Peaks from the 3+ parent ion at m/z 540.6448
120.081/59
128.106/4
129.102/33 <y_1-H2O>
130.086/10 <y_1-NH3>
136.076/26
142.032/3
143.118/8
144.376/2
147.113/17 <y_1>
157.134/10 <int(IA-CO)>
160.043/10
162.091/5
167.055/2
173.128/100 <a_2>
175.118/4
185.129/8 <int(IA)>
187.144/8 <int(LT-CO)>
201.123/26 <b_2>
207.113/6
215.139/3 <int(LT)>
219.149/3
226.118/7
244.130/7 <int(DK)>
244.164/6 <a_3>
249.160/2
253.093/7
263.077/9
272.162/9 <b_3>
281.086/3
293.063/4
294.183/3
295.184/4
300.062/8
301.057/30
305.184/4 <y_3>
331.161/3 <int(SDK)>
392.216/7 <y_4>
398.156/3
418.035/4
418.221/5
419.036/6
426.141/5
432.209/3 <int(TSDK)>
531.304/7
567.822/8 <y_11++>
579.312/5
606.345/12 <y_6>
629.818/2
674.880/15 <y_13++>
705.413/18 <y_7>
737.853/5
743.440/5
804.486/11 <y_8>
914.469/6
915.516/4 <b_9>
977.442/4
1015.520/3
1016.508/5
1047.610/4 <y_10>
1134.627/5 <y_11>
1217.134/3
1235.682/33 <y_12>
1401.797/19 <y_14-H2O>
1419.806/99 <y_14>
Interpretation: SIALTSDKVVTLSGTK
Estimated probability: 99%
Mods: none | Elemental formula: C70H126N18O25 | Share of listed intensity explained: 64% | Cleavages seen: 11 of 15 | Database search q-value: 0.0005 | Protein match: Uncharacterized conserved protein (SAMN05444388_11022, A0A1M5SJA8) | Protein positions: 240-255 | Protein's organism: Flavobacterium johnsoniae | Precursor neutral mass: 1618.913 Da | Residues the ladder does not order: S1-I2, D7-K8, T11-L12, G14-T15

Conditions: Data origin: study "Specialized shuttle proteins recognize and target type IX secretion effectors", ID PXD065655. The sample derives from Flavobacterium johnsoniae. Conditions of this sample: strain: CJ1827 (streptomycin-resistant derivative of ATCC 17061); material: cell lysate; medium: Casitone Yeast Extract (CYE); extract: anti-GFP co-immunoprecipitation after DSSO cross-linking. The peptides result from digestion with trypsin. For these measurements the instrument was Q Exactive Plus. The software merged each recognised isotope cluster into one peak at charge 1.